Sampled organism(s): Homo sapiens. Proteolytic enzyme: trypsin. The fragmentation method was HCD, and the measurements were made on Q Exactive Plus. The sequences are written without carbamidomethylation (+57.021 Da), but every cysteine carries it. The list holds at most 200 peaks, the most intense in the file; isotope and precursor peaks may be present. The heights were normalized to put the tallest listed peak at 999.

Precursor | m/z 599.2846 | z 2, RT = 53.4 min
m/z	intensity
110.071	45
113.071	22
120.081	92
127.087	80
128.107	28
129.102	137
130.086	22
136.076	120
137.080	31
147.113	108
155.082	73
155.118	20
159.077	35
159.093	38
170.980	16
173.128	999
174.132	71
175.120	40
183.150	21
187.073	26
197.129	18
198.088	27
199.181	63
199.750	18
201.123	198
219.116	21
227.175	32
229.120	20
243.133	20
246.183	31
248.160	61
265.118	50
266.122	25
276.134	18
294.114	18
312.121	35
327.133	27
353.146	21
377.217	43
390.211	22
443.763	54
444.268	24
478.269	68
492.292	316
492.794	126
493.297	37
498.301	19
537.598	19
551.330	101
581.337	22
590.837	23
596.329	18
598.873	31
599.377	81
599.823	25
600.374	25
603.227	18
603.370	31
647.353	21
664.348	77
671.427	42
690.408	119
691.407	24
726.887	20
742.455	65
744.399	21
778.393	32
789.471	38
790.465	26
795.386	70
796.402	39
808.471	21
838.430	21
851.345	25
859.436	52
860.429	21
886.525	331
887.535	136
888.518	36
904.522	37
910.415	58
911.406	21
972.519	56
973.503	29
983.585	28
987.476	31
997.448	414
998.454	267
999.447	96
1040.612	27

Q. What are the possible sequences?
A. SISDMWTMVK, secure

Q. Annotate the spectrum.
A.
129.10,y1-H2O
130.09,y1-NH3
147.11,y1
159.09,immonium W
173.13,a2
174.13,a2 iso1
201.12,b2
246.18,y2
478.27,y4
664.35,y5
795.39,y6
910.42,y7
997.45,y8
998.45,y8 iso1

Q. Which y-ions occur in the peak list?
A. y1, y2, y4, y5, y6, y7 and y8.

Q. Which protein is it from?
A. Nuclear pore complex protein Nup93 (NUP93, Q8N1F7), residues 219 to 228.

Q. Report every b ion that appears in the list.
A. b2.